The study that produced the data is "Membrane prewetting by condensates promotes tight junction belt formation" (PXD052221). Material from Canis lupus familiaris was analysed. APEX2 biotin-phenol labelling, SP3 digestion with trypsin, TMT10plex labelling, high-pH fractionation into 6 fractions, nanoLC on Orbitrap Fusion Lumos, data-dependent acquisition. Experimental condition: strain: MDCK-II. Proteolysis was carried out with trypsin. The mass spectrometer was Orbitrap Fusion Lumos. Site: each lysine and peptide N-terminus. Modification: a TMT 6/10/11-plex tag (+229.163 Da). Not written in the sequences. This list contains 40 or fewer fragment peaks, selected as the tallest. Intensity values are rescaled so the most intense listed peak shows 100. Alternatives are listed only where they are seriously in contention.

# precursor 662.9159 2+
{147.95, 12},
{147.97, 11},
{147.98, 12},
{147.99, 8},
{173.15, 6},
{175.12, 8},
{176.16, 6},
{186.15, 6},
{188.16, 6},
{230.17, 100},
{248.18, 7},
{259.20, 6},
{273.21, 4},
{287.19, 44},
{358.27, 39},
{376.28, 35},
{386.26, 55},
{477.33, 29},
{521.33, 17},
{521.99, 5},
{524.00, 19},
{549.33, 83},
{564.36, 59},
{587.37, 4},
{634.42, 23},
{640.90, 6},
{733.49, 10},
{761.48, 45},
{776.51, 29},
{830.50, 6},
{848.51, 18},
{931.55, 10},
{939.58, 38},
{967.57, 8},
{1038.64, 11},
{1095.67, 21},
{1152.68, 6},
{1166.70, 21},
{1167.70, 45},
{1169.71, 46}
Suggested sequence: GVYIVSTK [0.99]
Elemental formula: C56[13C]8H107N11[15N]2O16; Precursor error: +0.4 ppm; Explained intensity: 69%; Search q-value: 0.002; Protein match: Filamin B (FLNB, A0A8C0PEU4); Residues: 2098-2105; Measured neutral mass: 1323.817 Da; Specificity: one end was not made by the enzyme; Stretches of unproven order: I4-V5
Annotated peaks:
m/z 230.17: tag ion
m/z 259.20: a(1)
m/z 287.19: b(1)
m/z 358.27: a(2)
m/z 376.28: y(1)
m/z 386.26: b(2)
m/z 477.33: y(2)
m/z 521.33: a(3)
m/z 549.33: b(3)
m/z 564.36: y(3)
m/z 733.49: a(5)
m/z 761.48: b(5)
m/z 776.51: y(5)
m/z 830.50: b(6)-H2O
m/z 848.51: b(6)
m/z 931.55: b(7)-H2O
m/z 939.58: y(6)
m/z 1038.64: y(7)